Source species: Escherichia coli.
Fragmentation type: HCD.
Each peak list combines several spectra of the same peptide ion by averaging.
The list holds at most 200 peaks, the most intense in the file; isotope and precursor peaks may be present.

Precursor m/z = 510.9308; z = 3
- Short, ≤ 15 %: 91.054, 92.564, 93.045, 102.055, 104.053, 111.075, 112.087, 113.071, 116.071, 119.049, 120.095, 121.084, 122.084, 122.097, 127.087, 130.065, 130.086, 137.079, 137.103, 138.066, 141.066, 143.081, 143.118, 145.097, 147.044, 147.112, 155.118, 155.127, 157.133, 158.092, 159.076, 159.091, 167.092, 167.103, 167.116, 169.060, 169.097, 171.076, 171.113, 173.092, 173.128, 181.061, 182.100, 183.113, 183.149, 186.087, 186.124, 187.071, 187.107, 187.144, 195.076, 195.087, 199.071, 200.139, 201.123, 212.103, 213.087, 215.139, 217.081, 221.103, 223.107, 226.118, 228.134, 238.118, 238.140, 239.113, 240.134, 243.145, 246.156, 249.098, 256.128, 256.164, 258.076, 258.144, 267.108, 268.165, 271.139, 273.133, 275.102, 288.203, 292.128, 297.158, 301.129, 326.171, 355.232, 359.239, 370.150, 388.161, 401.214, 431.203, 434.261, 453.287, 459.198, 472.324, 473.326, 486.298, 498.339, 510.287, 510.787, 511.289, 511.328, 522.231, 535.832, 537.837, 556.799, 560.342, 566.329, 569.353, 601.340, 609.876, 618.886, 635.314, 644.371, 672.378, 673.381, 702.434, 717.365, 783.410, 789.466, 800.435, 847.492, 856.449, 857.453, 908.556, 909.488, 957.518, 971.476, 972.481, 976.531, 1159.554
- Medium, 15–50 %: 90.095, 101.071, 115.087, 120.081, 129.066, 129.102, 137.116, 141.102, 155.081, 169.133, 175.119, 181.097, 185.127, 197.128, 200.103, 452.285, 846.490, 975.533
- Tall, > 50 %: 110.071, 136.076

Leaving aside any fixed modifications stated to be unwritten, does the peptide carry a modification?
Yes: a heavy SILAC label on K9 and a heavy SILAC label on R14.

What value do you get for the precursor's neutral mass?
By the relation M = (m/z − 1.00728) × 3, M is 1529.771 Da.

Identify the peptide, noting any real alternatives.
PASYHEGSK[Label:13C(6)15N(2)]NPVAR[Label:13C(6)15N(4)] (prob. 99%)

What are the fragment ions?
imm. H	110.071
imm. Y	136.076
y1	185.127
y4	452.285
a2	141.102
y8	846.490
y9	975.533
imm. E	102.055
b2	169.097
y5	566.329
y10++	556.799
b3	256.128
imm. Y M+1	137.079
y2	256.164
internal SYH	388.161
y8 M+1	847.492
imm. H M+1	111.075
y9 M+1	976.531
y3	355.232
y13++	717.365
b3-H2O	238.118
internal SYH-H2O	370.150
a3	228.134
y4 M+1	453.287
y9-H2O	957.518
y1-H2O	167.116
internal ASYH	459.198
y6	702.434
internal PVA	268.165
y7	789.466

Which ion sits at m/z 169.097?
m/z 169.097 is assigned as b2, that is, the first 2 residues (PA), charge 1+.

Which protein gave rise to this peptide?
Bifunctional aldehyde-alcohol dehydrogenase AdhE (adhE, P0A9Q7), residues 687 to 700.

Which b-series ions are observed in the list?
b2 and b3.

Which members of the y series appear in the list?
y1, y2, y3, y4, y5, y6, y7, y8, y9, y10 and y13.